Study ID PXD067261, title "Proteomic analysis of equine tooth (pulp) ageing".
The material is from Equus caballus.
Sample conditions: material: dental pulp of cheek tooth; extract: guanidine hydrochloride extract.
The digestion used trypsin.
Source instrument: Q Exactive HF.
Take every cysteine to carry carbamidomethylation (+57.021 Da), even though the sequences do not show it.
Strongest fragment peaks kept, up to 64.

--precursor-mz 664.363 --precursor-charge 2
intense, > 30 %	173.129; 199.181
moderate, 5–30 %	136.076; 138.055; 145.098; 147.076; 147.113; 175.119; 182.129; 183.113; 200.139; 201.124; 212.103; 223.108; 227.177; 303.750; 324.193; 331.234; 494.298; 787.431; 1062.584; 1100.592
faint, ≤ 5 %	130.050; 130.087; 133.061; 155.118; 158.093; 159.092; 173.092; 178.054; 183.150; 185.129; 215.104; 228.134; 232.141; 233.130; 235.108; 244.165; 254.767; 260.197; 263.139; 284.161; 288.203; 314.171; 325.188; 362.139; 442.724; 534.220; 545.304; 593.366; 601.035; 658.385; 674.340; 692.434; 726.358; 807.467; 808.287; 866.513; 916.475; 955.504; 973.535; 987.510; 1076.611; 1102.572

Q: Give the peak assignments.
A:
mz,ion
158.093,y1-NH3
175.119,y1
200.139,a2
228.134,b2
232.141,y2
324.193,b3-NH3
545.304,y5
674.340,y6
787.431,y7
916.475,y8
987.510,y9
1100.592,y10

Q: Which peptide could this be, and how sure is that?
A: {"QVLAELEALEGR": 0.90}
Likely co-fragmented peptide: TVTAM(ox)DVVYALK (2+), giving y1 147.113, b2 201.124, y2 260.197, y3 331.234, y4 494.298, y5 593.366, y6 692.434, y7 807.467